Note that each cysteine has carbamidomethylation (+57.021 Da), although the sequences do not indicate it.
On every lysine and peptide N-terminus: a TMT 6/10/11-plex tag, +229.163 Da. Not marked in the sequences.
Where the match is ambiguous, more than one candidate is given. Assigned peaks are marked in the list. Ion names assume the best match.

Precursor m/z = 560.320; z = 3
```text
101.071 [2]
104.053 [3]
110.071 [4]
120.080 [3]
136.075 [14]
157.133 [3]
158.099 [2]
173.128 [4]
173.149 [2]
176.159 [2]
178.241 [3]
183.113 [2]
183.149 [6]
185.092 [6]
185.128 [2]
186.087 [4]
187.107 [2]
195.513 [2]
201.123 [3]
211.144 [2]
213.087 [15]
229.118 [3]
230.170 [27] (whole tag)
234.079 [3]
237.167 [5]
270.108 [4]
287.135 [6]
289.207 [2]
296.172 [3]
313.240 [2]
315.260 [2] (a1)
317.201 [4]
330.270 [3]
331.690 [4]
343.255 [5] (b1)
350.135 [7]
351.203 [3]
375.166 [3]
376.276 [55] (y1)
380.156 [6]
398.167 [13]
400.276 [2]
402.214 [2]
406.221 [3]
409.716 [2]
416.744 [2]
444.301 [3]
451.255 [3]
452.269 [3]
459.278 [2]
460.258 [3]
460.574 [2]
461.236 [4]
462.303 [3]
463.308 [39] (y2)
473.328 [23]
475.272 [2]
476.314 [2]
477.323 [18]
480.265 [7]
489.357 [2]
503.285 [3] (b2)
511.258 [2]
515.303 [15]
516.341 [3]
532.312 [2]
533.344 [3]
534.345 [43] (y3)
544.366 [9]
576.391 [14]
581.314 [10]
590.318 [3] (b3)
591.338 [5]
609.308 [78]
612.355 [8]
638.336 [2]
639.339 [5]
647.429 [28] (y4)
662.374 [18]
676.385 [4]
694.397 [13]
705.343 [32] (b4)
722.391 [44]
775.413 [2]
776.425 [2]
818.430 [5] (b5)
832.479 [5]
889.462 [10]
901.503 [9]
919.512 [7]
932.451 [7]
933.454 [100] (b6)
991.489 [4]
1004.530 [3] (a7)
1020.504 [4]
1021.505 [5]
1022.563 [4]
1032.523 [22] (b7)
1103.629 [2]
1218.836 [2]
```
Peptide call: ICSDLDVLASK (0.99)
Modified residues: only the fixed ones
Molecular formula: C67[13C]8H129N15[15N]2O23S
Explained intensity: 40%
Backbone bonds with an ion: 10 of 10
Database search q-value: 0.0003
Species: Felis catus
Order taken from the database: none
Apparently also in the isolation window: GLDPYNMLAPK [z=3] - b2 400.276, y2 473.328, b3 515.303, y3 544.366, b4 612.355, b6 889.462, b7 1020.504

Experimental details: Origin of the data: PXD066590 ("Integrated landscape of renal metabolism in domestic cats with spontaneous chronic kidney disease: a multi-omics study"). Sample species: Felis catus. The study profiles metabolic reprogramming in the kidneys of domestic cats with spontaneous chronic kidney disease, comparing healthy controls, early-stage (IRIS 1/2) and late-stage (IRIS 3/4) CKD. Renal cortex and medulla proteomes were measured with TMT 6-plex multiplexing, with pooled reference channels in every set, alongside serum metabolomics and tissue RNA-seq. The sample: material: kidney medulla. Proteolysis was carried out with trypsin. The experiment used Orbitrap Fusion Lumos as its mass spectrometer.